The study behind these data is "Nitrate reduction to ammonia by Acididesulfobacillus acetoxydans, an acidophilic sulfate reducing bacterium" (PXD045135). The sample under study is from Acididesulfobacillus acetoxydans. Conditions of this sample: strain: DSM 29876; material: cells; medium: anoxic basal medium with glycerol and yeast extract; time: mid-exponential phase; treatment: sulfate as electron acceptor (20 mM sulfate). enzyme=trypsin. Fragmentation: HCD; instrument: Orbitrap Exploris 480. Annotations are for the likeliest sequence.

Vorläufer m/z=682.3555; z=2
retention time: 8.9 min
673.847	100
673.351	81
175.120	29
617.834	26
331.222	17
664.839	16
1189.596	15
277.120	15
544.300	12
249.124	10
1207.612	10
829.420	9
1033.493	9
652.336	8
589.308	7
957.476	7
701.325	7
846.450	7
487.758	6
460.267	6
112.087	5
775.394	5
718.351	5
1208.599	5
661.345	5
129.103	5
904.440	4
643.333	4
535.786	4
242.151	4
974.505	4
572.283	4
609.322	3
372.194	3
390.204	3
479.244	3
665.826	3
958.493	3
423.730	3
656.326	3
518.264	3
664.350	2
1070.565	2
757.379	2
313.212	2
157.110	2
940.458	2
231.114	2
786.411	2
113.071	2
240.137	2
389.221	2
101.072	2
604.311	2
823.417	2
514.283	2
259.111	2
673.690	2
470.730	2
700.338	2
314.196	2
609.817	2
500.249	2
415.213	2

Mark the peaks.
* 112.087 = immonium R-NH3
* 129.103 = y1-H2O
* 249.124 = a2
* 259.111 = b2-H2O
* 277.120 = b2
* 415.213 = b3-H2O
* 460.267 = y4
* 514.283 = b4-H2O
* 535.786 = y9-NH3++
* 544.300 = y9++
* 572.283 = b5-NH3
* 589.308 = b5
* 673.351 = precursor-H2O++
* 673.847 = precursor-NH3++
* 757.379 = b6-H2O
* 775.394 = b6
* 904.440 = b7
* 1033.493 = b8
* 1070.565 = y9-NH3

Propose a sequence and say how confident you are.
1) FERVGWEEALK	fairly confident, 95%

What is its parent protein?
Dimethyl sulfoxide reductase DmsA (DEACI_1820, A0A8S0XWP5), residues 75 to 85.

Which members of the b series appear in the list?
b2, b5, b6, b7 and b8.